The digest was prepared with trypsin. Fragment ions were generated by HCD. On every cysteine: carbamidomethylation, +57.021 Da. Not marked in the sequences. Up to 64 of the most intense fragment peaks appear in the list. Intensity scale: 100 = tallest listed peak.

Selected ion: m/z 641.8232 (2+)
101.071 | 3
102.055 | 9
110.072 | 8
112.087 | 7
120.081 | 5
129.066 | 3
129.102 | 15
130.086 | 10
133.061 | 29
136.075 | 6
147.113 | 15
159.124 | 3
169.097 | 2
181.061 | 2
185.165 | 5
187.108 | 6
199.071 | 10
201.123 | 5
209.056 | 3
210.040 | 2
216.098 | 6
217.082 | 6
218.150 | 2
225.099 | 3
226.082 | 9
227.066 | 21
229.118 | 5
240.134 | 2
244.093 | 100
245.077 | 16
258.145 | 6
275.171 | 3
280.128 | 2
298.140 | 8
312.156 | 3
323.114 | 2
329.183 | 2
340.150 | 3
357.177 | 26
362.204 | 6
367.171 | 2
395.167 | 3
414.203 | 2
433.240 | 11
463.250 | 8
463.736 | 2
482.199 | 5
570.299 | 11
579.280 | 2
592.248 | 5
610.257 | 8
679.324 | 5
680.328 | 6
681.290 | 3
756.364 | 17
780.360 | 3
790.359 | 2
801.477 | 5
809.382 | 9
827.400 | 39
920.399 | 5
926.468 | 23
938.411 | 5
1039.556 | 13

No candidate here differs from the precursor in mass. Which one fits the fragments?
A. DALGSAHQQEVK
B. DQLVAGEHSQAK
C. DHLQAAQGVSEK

Candidate B.

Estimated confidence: 99%
Annotated peaks: 147.113 [y1+], 218.150 [y2+], 433.240 [y4+], 570.299 [y5+], 756.364 [y7+], 827.400 [y8+], 414.203 [y8++], 926.468 [y9+], 463.736 [y9++], 1039.556 [y10+], 244.093 [b2+], 357.177 [b3+], 129.102 [y1-H2O+], 130.086 [y1-NH3+], 201.123 [y2-NH3+], 809.382 [y8-H2O+], 226.082 [b2-H2O+], 227.066 [b2-NH3+], 340.150 [b3-NH3+], 216.098 [a2+], 329.183 [a3+], 129.066 [int AG], 225.099 [int HS], 395.167 [int AGEH], 482.199 [int EHSQ], 101.071 [Imm-Q], 102.055 [Imm-E], 110.072 [Imm-H]